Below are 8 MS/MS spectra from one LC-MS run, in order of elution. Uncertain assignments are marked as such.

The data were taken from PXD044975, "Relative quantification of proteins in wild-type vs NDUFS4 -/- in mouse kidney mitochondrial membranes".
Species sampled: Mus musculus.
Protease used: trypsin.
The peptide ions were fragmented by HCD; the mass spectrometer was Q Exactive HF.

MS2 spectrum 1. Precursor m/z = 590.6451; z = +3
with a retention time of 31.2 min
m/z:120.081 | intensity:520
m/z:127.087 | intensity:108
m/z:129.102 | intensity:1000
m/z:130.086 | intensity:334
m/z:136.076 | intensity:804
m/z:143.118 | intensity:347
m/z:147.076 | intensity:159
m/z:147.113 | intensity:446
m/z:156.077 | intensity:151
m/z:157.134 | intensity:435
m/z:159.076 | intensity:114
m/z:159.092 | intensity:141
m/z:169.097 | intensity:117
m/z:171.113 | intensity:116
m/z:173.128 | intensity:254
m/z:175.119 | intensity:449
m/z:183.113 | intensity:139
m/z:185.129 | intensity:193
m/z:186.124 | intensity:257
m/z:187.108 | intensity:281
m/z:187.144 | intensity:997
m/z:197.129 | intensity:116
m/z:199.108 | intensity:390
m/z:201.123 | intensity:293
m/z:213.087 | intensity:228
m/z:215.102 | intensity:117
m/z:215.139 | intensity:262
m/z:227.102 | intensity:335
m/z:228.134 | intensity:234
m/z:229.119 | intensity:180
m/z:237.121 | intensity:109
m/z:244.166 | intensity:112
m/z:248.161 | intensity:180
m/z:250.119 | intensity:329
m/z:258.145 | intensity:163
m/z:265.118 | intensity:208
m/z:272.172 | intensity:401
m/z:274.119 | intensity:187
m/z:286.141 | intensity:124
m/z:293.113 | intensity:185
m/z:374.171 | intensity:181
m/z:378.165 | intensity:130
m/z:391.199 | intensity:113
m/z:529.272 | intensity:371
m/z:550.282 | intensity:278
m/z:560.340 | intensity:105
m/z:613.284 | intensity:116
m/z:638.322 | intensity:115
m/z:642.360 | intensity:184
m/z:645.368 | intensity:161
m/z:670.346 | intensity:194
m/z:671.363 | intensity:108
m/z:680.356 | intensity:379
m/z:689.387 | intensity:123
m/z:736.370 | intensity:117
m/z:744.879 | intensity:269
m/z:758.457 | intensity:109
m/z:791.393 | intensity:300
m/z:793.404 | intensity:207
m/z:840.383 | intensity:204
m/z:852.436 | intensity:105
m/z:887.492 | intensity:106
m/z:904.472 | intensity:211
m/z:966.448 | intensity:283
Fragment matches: 129.102 is y(1)-H2O+ | 120.081 is immonium F | 147.113 is y(1)+ | 157.134 is a(2)+ | 680.356 is y(11)++ | 529.272 is y(13)+++ | 130.086 is y(1)-NH3+ | 550.282 is y(9)++ | 744.879 is y(12)++ | 793.404 is y(13)++ | 185.129 is b(2)+ | 374.171 is int(PEF) | 248.161 is y(2)+ | 736.370 is y(12)-NH3++
Best hit: LAPEFLSHDRDQLTK
Confidence: probable, 90%
Chemical formula: C78H124N22O25
Cleavages seen: 6 of 14
Precursor neutral mass: 1768.913 Da
Residues the ladder does not order: L1-A2, F5-L6, S7-L13

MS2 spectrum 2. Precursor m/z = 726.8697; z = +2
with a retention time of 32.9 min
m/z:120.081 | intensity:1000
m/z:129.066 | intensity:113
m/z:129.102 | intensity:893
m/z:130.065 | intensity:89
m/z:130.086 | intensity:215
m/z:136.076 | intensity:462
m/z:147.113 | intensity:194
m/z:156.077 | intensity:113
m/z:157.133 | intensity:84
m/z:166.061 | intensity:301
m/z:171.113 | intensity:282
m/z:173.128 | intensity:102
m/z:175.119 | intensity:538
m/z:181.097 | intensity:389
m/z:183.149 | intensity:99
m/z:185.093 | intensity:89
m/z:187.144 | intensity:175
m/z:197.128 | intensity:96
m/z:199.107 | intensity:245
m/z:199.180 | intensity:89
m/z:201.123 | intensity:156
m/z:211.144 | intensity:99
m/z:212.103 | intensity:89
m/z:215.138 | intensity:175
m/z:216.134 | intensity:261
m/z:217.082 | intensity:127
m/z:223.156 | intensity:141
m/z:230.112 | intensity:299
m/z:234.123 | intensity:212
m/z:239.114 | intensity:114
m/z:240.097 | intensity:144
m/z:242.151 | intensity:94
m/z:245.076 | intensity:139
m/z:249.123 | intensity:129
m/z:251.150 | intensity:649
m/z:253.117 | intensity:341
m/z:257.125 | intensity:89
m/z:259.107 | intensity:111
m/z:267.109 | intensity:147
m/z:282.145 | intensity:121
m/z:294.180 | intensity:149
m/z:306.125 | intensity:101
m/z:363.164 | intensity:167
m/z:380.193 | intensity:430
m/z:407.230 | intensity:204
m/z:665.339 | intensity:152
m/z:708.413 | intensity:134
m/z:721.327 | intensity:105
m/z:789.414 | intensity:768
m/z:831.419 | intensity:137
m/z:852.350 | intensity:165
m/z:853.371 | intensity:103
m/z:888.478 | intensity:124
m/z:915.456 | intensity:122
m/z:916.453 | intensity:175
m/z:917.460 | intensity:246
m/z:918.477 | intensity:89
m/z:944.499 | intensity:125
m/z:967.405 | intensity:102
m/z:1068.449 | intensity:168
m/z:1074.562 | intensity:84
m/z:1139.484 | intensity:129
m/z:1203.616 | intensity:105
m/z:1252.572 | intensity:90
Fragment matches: 120.081 is immonium F | 253.117 is y(2)+ | 216.134 is b(2)+ | 199.107 is b(2)-NH3+ | 363.164 is y(3)-H2O+ | 665.339 is b(12)-H2O++ | 831.419 is b(8)+ | 944.499 is b(9)+
Best hit: SKLGESQTLQQFS
Confidence: possible, 45%
Other contenders: another sequence or form (possible, 55%)
Precursor neutral mass: 1451.725 Da

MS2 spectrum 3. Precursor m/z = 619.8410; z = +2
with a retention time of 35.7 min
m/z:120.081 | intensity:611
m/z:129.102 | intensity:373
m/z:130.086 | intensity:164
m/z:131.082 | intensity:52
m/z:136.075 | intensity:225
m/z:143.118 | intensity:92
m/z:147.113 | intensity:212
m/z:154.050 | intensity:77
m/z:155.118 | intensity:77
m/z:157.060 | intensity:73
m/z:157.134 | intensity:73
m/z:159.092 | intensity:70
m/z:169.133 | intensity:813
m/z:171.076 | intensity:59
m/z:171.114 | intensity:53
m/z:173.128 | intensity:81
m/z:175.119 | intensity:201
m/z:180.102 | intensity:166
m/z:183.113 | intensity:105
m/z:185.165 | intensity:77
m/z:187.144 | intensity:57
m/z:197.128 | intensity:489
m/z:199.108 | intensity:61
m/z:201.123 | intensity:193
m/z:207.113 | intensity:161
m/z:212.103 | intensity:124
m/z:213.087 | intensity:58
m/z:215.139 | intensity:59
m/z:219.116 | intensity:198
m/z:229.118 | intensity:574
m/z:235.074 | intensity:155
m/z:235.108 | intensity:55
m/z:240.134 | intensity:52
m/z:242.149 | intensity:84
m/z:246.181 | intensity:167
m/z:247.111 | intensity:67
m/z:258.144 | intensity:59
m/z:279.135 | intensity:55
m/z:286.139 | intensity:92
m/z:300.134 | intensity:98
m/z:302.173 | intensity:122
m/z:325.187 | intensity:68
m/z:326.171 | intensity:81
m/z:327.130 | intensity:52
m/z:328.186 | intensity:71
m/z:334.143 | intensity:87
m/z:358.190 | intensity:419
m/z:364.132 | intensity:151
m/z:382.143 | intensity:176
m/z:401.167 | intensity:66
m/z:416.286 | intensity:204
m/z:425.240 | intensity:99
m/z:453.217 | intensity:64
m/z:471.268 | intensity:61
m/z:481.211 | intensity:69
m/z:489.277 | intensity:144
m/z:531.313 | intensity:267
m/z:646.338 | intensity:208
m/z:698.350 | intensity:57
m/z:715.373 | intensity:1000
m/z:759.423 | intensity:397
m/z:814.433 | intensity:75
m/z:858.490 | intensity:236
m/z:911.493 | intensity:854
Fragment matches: 715.373 is y(6)+ | 911.493 is y(8)+ | 229.118 is b(2)+ | 358.190 is y(6)++ | 175.119 is y(1)+ | 201.123 is a(2)+ | 489.277 is y(4)+ | 425.240 is b(4)+ | 326.171 is int(VPE) | 814.433 is y(7)+ | 328.186 is b(3)+ | 471.268 is y(4)-H2O+ | 698.350 is y(6)-NH3+
Best hit: IDVPVPEVQSR
Confidence: confident, 99%
Chemical formula: C54H91N15O18
Cleavages seen: 6 of 10
Precursor neutral mass: 1237.667 Da
Residues the ladder does not order: I1-D2, P6-E7, V8-S10

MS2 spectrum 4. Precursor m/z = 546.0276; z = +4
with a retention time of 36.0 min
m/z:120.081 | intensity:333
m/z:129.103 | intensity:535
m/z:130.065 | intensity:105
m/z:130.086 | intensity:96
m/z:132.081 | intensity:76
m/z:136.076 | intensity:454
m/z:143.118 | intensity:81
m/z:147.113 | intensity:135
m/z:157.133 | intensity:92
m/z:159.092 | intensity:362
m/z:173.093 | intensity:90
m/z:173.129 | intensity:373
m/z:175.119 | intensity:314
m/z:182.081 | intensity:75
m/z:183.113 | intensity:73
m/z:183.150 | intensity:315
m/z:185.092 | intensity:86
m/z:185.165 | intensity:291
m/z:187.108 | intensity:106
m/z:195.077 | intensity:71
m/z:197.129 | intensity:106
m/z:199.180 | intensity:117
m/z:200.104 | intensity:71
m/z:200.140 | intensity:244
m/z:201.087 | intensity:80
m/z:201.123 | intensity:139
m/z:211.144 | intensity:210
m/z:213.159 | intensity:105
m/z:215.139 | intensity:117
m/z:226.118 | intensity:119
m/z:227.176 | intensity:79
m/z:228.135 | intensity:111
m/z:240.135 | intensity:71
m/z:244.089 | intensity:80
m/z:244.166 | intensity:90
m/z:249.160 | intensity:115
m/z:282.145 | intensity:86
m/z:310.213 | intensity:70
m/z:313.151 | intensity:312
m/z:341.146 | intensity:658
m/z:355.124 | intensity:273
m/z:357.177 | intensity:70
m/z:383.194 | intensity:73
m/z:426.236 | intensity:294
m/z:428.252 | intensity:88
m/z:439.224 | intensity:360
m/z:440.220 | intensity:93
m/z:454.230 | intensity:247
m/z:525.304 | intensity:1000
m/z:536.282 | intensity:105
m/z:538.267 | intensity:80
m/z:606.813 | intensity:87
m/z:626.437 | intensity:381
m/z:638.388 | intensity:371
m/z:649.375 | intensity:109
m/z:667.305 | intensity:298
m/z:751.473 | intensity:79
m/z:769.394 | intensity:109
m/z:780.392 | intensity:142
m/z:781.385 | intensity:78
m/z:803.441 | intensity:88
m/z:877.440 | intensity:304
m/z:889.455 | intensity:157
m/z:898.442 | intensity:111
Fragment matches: 129.103 is y(1)-H2O+ | 439.224 is y(9)++ | 877.440 is y(9)+ | 780.392 is y(8)+ | 147.113 is y(1)+ | 130.086 is y(1)-NH3+ | 244.166 is y(2)+ | 357.177 is b(4)+
Best hit: GALDLM[Oxidation]LQVNMTPGHSSAPPK isolated at M+1
Confidence: unlikely, 35%
Other contenders: GALDLMLQVNM[Oxidation]TPGHSSAPPK isolated at M+1 (unlikely, 30%); another sequence or form (unlikely, 35%)
Positional isomers that this scan does not fully resolve.
Precursor neutral mass: 2180.081 Da (M+1 peak)

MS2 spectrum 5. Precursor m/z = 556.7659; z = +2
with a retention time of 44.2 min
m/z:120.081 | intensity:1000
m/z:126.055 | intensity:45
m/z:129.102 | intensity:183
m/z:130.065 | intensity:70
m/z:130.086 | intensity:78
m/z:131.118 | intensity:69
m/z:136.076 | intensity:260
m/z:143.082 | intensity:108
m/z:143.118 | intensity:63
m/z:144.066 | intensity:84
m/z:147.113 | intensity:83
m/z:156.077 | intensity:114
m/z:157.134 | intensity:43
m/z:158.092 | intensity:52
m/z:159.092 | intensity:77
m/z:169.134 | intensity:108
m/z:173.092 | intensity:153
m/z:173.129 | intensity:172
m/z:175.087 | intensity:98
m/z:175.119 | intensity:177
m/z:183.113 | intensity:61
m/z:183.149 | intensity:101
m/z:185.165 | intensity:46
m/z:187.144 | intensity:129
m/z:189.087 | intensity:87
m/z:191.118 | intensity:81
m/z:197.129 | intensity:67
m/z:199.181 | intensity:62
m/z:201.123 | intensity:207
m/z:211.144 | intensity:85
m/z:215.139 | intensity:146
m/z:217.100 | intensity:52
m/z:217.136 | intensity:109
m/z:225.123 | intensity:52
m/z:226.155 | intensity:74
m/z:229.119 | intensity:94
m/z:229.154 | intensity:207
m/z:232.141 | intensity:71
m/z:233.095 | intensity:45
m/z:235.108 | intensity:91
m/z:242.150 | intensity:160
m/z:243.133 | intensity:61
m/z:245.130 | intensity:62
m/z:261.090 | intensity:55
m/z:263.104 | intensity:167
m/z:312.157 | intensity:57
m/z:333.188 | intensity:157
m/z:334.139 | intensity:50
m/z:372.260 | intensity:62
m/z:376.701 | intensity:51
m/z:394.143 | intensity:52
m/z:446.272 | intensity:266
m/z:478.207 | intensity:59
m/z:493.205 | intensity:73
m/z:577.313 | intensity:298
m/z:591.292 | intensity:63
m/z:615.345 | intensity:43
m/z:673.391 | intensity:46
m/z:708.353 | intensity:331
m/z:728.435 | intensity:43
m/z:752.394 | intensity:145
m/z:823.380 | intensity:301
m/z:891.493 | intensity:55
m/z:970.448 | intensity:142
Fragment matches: 120.081 is immonium F | 708.353 is y(6)+ | 823.380 is y(7)+ | 577.313 is y(5)+ | 446.272 is y(4)+ | 175.119 is y(1)+ | 333.188 is y(3)+ | 970.448 is y(8)+ | 143.082 is b(2)+ | 232.141 is y(2)+ | 394.143 is int(FDM) | 158.092 is y(1)-NH3+ | 334.139 is int(AFD)
Best hit: AAFDMMLTGR
Confidence: confident, 99%
Chemical formula: C47H77N13O14S2
Cleavages seen: 8 of 9
Precursor neutral mass: 1111.517 Da
Residues the ladder does not order: none

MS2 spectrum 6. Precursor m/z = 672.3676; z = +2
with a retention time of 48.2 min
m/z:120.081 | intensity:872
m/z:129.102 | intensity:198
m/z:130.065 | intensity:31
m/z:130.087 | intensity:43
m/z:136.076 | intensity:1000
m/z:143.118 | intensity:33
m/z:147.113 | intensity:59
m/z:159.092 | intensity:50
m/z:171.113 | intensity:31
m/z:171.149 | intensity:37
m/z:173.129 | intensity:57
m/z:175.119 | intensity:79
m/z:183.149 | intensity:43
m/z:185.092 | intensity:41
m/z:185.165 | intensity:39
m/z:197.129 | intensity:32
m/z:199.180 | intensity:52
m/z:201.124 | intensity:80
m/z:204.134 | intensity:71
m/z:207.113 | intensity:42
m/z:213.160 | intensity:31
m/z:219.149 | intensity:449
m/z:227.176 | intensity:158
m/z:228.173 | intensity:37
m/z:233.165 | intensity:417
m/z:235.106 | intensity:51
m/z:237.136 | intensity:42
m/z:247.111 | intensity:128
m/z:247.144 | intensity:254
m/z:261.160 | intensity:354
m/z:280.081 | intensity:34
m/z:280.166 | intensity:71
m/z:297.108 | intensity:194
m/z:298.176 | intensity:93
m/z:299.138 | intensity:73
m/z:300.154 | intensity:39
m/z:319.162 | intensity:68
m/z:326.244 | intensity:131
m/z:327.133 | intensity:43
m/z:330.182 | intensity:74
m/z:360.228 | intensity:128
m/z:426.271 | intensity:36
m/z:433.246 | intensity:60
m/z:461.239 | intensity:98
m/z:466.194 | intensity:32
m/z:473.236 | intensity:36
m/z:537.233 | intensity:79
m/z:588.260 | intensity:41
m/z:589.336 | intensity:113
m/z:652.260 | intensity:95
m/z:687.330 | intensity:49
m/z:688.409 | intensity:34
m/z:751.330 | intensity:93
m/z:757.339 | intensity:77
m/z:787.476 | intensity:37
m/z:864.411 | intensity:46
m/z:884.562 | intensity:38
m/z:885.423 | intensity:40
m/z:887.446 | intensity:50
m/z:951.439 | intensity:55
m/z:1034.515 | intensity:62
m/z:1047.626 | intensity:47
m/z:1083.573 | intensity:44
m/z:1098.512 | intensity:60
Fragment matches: 136.076 is immonium Y | 120.081 is immonium F | 219.149 is int(FV-CO) | 233.165 is a(2)+ | 261.160 is b(2)+ | 247.144 is int(FV) | 297.108 is y(2)+ | 360.228 is b(3)+ | 461.239 is int(PSLY) | 298.176 is int(PSL) | 201.124 is int(SL) | 757.339 is y(6)+ | 299.138 is int(YY-CO) | 280.166 is int(PSL-H2O) | 173.129 is int(SL-CO) | 1047.626 is b(9)+ | 1083.573 is y(9)+ | 327.133 is int(YY) | 185.092 is int(PS) | 884.562 is b(8)+ | 426.271 is int(KPSL)
Best hit: LFVVKPSLYYD
Confidence: confident, 98%
Chemical formula: C67H98N12O17
Cleavages seen: 5 of 10
Precursor neutral mass: 1342.721 Da
Residues the ladder does not order: L1-F2, V4-K5, P6-L8, Y10-D11

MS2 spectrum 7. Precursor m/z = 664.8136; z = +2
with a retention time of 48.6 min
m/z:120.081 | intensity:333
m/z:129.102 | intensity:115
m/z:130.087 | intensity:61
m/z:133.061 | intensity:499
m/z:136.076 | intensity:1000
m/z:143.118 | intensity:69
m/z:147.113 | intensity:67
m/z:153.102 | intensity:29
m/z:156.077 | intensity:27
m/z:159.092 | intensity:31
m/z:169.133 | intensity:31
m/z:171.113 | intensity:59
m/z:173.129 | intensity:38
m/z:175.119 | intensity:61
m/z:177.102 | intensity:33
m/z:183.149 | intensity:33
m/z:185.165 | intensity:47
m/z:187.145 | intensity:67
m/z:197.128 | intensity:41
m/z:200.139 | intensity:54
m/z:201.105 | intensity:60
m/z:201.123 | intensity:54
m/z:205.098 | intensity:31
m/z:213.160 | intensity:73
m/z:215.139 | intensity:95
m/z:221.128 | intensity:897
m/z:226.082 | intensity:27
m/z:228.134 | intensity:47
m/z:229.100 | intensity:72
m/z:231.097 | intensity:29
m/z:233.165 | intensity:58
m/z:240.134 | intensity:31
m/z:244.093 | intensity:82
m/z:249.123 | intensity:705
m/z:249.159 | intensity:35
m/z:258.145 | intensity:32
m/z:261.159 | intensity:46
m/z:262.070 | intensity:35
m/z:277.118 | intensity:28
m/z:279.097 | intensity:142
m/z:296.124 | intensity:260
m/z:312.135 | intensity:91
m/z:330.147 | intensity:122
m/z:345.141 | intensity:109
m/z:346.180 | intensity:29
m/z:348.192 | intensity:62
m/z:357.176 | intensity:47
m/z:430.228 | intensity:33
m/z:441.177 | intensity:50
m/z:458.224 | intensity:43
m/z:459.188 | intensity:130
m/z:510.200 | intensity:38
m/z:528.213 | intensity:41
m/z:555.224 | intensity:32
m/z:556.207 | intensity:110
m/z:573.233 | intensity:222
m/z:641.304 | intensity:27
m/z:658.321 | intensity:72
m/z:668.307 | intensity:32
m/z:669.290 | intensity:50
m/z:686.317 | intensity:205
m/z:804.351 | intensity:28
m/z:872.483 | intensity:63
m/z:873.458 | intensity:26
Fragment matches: none made
Best hit: unknown
Precursor neutral mass: 1327.613 Da

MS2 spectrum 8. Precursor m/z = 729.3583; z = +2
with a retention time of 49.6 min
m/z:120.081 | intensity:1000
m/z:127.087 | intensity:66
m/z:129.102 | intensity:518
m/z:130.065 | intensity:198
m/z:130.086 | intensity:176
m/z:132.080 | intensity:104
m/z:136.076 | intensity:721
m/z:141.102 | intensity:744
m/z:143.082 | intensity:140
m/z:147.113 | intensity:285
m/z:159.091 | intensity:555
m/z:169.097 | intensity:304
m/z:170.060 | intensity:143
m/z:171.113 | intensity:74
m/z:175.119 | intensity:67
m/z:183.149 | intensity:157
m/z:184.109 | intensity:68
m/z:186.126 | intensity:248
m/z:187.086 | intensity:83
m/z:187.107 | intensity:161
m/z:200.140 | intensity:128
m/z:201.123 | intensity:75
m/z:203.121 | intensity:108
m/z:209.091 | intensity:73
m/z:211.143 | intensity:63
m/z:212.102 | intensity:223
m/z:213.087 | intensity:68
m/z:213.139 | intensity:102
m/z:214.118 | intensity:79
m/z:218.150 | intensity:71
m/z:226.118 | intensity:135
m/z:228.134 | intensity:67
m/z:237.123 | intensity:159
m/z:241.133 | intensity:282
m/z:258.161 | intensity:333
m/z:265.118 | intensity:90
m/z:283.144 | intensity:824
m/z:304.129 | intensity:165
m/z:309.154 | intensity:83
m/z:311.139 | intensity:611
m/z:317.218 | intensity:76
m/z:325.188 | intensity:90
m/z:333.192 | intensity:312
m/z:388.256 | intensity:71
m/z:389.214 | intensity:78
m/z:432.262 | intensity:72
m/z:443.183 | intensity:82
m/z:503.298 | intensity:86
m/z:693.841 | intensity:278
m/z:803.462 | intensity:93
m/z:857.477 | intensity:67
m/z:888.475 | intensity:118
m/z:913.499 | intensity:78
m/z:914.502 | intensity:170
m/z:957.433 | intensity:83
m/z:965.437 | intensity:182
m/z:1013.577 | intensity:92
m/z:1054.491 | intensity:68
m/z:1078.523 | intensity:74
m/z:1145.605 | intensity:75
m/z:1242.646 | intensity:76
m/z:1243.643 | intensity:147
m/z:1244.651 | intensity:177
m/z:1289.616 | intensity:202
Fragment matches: 141.102 is a(2)+ | 159.091 is immonium W | 129.102 is y(1)-H2O+ | 333.192 is y(2)+ | 169.097 is b(2)+ | 147.113 is y(1)+ | 693.841 is y(12)++ | 1289.616 is y(11)+ | 965.437 is y(8)+ | 130.086 is y(1)-NH3+ | 325.188 is int(PNI) | 503.298 is y(4)+ | 309.154 is int(PPN) | 1078.523 is y(9)+ | 432.262 is y(3)+
Best hit: APPNISDMEAVWK
Confidence: confident, 99%
Chemical formula: C65H100N16O20S
Cleavages seen: 8 of 12
Precursor neutral mass: 1456.702 Da
Residues the ladder does not order: P3-N4, S6-E9